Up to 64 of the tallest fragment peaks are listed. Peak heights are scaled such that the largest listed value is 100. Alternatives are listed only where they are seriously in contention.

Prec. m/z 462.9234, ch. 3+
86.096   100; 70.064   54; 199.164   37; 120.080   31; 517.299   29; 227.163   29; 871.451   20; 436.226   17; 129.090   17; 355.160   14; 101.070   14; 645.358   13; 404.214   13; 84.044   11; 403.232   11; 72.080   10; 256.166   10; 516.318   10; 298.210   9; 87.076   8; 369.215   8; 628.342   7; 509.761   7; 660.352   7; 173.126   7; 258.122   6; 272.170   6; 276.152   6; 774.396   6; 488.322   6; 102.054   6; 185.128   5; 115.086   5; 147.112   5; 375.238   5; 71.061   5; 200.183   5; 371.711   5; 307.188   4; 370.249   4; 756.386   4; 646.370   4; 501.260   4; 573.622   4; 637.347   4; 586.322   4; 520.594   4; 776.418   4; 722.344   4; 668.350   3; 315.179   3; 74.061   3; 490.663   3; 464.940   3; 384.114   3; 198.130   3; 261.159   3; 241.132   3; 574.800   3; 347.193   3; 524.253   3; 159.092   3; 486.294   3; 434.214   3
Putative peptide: ILAAFPEQLGAEK - 0.99
PTMs: none; Theoretical neutral mass: 1385.7555 Da; Mass error: -5.1 ppm; Intensity explained: 65%; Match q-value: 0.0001; Residues the ladder does not order: L2-A3
Fragment ions: 147.112 = y1; 74.061 = y1++; 276.152 = y2; 347.193 = y3; 404.214 = y4; 517.299 = y5; 645.358 = y6; 774.396 = y7; 871.451 = y8; 436.226 = y8++; 509.761 = y9++; 637.347 = y12++; 298.210 = b3; 516.318 = b5; 628.342 = y6-NH3; 756.386 = y7-H2O; 501.260 = y9-NH3++; 488.322 = a5; 185.128 = LA internal; 256.166 = LAA internal; 355.160 = PEQ internal; 403.232 = LAAF internal; 70.064 = P immonium; 84.044 = E-H2O immonium; 86.096 = L/I immonium; 101.070 = Q immonium; 102.054 = E immonium; 120.080 = F immonium

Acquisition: Sample origin: Pseudomonas taiwanensis. Sample details: strain: VLB120; material: cells. Enzymatic digestion was performed using trypsin. Mass spectrometer used: 6550 iFunnel Q-TOF LC/MS.